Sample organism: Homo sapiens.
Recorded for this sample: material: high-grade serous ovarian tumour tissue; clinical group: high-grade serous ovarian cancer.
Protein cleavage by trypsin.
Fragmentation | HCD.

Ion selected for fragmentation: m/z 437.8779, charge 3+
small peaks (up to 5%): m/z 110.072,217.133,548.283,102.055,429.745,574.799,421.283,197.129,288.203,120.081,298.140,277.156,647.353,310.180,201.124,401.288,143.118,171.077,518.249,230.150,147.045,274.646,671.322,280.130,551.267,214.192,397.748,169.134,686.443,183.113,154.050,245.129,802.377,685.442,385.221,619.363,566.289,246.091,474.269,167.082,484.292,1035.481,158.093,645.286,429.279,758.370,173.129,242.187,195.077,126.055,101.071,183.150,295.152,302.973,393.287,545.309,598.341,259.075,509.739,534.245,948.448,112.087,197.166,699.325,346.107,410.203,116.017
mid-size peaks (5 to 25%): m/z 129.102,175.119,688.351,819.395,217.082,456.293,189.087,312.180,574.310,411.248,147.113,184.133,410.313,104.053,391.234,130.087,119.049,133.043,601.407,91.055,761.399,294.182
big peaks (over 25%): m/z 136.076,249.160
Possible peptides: {"YLSEMNYVHR": "very high"}
Modified residues: none; Theoretical neutral mass: 1310.6078 Da; Error: +3.1 ppm; Share of listed intensity explained: 53%; Organism: Homo sapiens
Annotated peaks:
E immonium	102.055
M immonium	104.053
H immonium	110.072
R-17 immonium	112.087
Y immonium	136.076
y1-17	158.093
int(LS-28)	173.129
y1	175.119
int(LS-18)	183.113
int(SE-28)	189.087
int(LS)	201.124
int(SE)	217.082
int(MN)	246.091
a2	249.160
b2	277.156
y2-17	295.152
y2	312.180
y6^2	410.203
y3	411.248
y4	574.310
y5-17	671.322
y5	688.351
y6-17	802.377
y6	819.395
y7	948.448
y8	1035.481